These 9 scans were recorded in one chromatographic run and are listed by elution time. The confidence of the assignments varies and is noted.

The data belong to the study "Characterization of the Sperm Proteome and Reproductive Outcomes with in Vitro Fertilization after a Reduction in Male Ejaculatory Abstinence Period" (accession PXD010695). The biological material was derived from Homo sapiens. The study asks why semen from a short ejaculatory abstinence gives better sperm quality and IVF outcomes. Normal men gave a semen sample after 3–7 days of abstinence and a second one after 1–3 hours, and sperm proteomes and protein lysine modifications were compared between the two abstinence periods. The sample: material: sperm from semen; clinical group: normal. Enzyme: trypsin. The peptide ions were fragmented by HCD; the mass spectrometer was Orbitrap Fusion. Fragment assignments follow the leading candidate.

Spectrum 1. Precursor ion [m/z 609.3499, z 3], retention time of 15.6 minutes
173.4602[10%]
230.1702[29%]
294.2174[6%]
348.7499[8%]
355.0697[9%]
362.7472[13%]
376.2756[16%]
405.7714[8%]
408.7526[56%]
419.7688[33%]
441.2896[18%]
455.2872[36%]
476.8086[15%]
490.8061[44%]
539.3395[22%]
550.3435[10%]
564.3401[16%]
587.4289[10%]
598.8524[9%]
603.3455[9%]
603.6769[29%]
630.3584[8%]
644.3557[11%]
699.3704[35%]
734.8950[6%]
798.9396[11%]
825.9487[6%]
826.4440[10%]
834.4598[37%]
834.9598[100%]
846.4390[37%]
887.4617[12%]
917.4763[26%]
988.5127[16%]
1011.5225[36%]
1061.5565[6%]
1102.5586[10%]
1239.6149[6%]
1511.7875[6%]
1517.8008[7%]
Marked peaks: cleaved tag = 230.1702, b1++ = 294.2174, b2++ = 362.7472, y1 = 376.2756, b3++ = 419.7688, b4++ = 455.2872, b5++ = 490.8061, y2 = 539.3395, b6++ = 564.3401, b1 = 587.4289, parent-H2O+++ = 603.3455, parent-NH3+++ = 603.6769, b7++ = 644.3557, y3 = 699.3704, y4 = 846.4390, y5 = 917.4763, y6 = 988.5127, y7 = 1102.5586, y8 = 1239.6149
Best hit: (+229.16)-K(+229.16)HNAAFC(+57.02)YK(+229.16) [99%]

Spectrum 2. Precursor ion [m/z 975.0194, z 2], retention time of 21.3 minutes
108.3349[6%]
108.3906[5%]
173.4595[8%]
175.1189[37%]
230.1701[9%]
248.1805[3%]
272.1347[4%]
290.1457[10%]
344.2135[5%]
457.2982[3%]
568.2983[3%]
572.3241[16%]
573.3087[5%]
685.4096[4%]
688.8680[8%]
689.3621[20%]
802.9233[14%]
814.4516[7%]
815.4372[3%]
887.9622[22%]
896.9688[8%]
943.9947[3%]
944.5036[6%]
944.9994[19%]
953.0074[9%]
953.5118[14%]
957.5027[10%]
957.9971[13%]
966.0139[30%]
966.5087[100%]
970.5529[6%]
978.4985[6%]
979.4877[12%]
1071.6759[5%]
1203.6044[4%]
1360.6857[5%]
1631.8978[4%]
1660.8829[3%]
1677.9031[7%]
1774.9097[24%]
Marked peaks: y1 = 175.1189, cleaved tag = 230.1701, y2-H2O = 272.1347, y2 = 290.1457, b1 = 344.2135, b2 = 457.2982, y9++ = 568.2983, b3 = 572.3241, b4 = 685.4096, y11++ = 689.3621, b5 = 814.4516, b13++ = 887.9622, parent-H2O++ = 966.0139, parent-NH3++ = 966.5087, b6 = 970.5529, y8 = 979.4877, y11-NH3 = 1360.6857, b13 = 1774.9097
Best hit: (+229.16)-NLDIERPTYTNLN(+0.98)R [99%]

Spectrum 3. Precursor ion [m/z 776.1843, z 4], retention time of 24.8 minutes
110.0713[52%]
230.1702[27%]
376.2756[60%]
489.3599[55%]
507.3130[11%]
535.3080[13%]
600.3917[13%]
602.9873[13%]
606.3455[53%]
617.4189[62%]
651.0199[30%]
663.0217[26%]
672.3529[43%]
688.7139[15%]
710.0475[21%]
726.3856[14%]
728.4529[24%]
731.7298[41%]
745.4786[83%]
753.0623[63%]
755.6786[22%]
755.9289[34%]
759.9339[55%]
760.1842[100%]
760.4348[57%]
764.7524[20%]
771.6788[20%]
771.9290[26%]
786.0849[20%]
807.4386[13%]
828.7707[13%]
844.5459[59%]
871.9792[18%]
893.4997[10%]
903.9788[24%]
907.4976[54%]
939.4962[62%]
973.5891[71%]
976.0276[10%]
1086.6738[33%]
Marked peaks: imm. H = 110.0713, cleaved tag = 230.1702, y1 = 376.2756, y2 = 489.3599, a3 = 507.3130, b3 = 535.3080, y3-NH3 = 600.3917, b4 = 606.3455, y3 = 617.4189, b14+++ = 672.3529, b15+++ = 710.0475, b9++ = 726.3856, y4-NH3 = 728.4529, y4 = 745.4786, b16+++ = 753.0623, y11-H2O++ = 759.9339, y11-H2O++ 13C = 760.4348, parent-NH3++++ = 771.6788, parent-NH3++++ 13C = 771.9290, b17+++ = 786.0849, b18+++ = 828.7707, y5 = 844.5459, b12++ = 903.9788, b13++ = 939.4962, y6 = 973.5891, y7 = 1086.6738
Best hit: (+229.16)-ASFAPM(+15.99)EDK(+229.16)LNQAHLEVQQLK(+229.16) via the M+1 peak [98%]

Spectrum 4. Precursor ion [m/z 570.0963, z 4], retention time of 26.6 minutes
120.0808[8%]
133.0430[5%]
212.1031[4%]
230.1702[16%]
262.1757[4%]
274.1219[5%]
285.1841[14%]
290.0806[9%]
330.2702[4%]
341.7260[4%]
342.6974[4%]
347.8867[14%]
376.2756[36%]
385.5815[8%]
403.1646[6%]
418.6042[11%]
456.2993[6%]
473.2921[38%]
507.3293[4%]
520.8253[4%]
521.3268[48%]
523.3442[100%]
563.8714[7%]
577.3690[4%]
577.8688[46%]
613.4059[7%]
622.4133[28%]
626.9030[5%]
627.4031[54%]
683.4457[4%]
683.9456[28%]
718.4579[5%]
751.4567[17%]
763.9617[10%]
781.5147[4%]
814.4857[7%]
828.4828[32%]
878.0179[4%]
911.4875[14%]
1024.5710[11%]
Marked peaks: imm. F = 120.0808, imm. C(cam) = 133.0430, int. PN = 212.1031, cleaved tag = 230.1702, y2++ = 262.1757, int. LC(+57.02) = 274.1219, int. C(+57.02)E = 290.0806, a1 = 330.2702, b4++ = 342.6974, b5+++ = 347.8867, y1 = 376.2756, b6+++ = 385.5815, int. LC(+57.02)E = 403.1646, b7+++ = 418.6042, b8+++ = 456.2993, b2 = 473.2921, b5++ = 521.3268, y2 = 523.3442, b6++ = 577.8688, y3 = 622.4133, b7++ = 627.4031, b8++ = 683.9456, y4 = 751.4567, b9++ = 763.9617, int. PNK(+229.16)LV = 781.5147, b10++ = 828.4828, b11++ = 878.0179, y5 = 911.4875, y6 = 1024.5710
Best hit: K(+229.16)DPNK(+229.16)LVLC(+57.02)EVFK(+229.16) [60%] / (+229.16)-KDPNK(+229.16)LVLC(+57.02)EVFK(+229.16) [40%]
The peaks do not settle the modification site.

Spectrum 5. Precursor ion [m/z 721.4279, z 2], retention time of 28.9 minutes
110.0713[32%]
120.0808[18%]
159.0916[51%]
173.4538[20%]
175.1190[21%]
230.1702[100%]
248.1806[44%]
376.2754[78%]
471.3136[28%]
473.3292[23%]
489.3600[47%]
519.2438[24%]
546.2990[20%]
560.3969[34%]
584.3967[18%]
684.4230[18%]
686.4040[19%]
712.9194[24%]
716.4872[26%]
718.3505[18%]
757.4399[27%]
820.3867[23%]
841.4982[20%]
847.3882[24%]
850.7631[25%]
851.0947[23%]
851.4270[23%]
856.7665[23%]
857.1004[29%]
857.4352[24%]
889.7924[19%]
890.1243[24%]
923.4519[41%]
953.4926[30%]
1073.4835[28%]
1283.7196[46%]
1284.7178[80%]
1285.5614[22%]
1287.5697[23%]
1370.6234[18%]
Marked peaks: imm. F = 120.0808, cleaved tag = 230.1702, y1 = 376.2754, y2 = 489.3600, parent-NH3++ = 712.9194, b6 = 953.4926
Best hit: (+229.16)-GINYFEIK(+229.16) [25%]

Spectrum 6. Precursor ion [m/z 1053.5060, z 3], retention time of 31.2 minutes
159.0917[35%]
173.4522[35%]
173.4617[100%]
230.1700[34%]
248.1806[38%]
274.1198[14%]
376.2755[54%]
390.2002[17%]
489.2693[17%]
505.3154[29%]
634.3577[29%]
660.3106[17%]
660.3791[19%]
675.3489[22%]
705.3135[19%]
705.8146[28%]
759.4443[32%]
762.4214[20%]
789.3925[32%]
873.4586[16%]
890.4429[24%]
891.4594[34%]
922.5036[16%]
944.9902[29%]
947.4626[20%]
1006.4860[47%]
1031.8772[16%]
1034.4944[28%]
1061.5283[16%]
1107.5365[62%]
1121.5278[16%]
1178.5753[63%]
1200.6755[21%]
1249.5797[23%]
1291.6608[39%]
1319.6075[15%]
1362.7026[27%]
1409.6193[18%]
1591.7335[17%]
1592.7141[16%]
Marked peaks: imm. W = 159.0917, cleaved tag = 230.1700, int. C(+57.02)I = 274.1198, y1 = 376.2755, b1 = 390.2002, b2 = 489.2693, y2 = 505.3154, y3 = 634.3577, b3 = 675.3489, y4 = 762.4214, b4 = 789.3925, y5-H2O = 873.4586, b5 = 890.4429, y5 = 891.4594, b6 = 947.4626, y6 = 1006.4860, b7 = 1034.4944, y7 = 1107.5365, b8 = 1121.5278, y8 = 1178.5753, b9 = 1249.5797, y9 = 1291.6608, y10 = 1362.7026, b10 = 1409.6193, b12-H2O = 1591.7335, b12-NH3 = 1592.7141
Best hit: (+229.16)-C(+57.02)VWNTGSSQC(+57.02)ISWALATDEQEEK(+229.16) via the M+1 peak [99%]

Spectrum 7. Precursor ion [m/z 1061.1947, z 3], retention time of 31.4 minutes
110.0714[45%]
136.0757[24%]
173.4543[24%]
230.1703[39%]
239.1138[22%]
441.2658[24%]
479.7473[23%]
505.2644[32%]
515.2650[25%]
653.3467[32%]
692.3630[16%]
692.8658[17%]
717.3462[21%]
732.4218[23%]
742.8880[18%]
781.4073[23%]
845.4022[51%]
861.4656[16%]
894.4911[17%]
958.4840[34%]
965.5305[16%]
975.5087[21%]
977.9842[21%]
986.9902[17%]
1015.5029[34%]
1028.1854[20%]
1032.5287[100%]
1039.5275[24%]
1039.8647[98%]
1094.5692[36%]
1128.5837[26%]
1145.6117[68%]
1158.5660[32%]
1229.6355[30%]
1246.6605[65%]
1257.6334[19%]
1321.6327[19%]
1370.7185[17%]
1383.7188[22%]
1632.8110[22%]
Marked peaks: imm. H = 110.0714, imm. Y = 136.0757, cleaved tag = 230.1703, int. TH = 239.1138, b3-CH4SO = 441.2658, y6-NH3++ = 479.7473, b3 = 505.2644, b5-CH4SO = 653.3467, y10++ = 692.3630, y10++ 13C = 692.8658, b5 = 717.3462, y4 = 732.4218, y11++ = 742.8880, b7-CH4SO = 781.4073, b7 = 845.4022, y5 = 861.4656, b8-CH4SO = 894.4911, b8 = 958.4840, b9-CH4SO = 965.5305, y6 = 975.5087, y7-NH3 = 1015.5029, y7 = 1032.5287, parent-CH4SO+++ = 1039.5275, parent-CH4SO+++ 13C = 1039.8647, b10-CH4SO = 1094.5692, y8-NH3 = 1128.5837, y8 = 1145.6117, b10 = 1158.5660, y9-NH3 = 1229.6355, y9 = 1246.6605, b11-CH4SO = 1257.6334, b11 = 1321.6327, b12-CH4SO = 1370.7185, y10 = 1383.7188, b14-CH4SO = 1632.8110
Best hit: (+229.16)-M(+15.99)GAPDAGLAEYLFDTHTLGNENK(+229.16)QN via the M+1 peak [99%]

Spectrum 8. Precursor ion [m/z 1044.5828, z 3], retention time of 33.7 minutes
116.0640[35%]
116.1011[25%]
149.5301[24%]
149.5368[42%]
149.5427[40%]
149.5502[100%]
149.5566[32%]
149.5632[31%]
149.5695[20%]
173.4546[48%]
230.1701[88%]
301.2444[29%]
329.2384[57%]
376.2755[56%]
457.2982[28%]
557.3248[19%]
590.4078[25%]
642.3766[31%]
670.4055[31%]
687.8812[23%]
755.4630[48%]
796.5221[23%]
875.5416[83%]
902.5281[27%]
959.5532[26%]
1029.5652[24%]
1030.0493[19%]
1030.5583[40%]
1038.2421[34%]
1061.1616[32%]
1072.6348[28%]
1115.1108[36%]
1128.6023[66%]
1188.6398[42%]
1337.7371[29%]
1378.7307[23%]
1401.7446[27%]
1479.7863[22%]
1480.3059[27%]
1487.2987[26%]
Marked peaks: cleaved tag = 230.1701, a1 = 301.2444, b1 = 329.2384, y1 = 376.2755, b2 = 457.2982, y3 = 590.4078, b4 = 642.3766, y11++ = 687.8812, b5 = 755.4630, y6 = 875.5416, b6 = 902.5281, b7 = 959.5532, y18++ = 1030.0493, y18++ 13C = 1030.5583, parent-H2O+++ = 1038.2421, b8 = 1072.6348, y20++ = 1115.1108, b20++ = 1128.6023, y21++ = 1188.6398, y25++ = 1401.7446
Best hit: (+229.16)-VQGQLFGILTAAAQEGGRNDGVETIK(+229.16) via the M+1 peak [90%]

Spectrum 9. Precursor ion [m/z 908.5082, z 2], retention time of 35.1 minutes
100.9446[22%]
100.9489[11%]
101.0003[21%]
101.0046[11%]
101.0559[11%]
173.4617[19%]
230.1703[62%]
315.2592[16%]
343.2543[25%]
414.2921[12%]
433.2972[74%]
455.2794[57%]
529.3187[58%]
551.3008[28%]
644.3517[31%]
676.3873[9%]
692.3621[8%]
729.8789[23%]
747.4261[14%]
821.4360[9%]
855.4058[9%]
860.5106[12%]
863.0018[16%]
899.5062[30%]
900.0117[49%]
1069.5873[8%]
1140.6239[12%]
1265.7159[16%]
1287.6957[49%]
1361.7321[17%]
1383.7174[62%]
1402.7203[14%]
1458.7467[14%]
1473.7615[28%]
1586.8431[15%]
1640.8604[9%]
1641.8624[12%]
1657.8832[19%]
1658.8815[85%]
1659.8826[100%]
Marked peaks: cleaved tag = 230.1703, a1 = 315.2592, b1 = 343.2543, b2 = 414.2921, y2 = 433.2972, b3 = 529.3187, y9++ = 644.3517, b4 = 676.3873, b5 = 747.4261, b6 = 860.5106, parent-H2O++ = 899.5062, parent-H2O++ 13C = 900.0117, y7 = 1069.5873, y8 = 1140.6239, y9 = 1287.6957, b10 = 1383.7174, y10 = 1402.7203, y11 = 1473.7615
Best hit: (+229.16)-LADFALLC(+57.02)LDGK(+229.16) with a sodium ion in place of a proton (+21.982 Da) (unlocalised) [90%]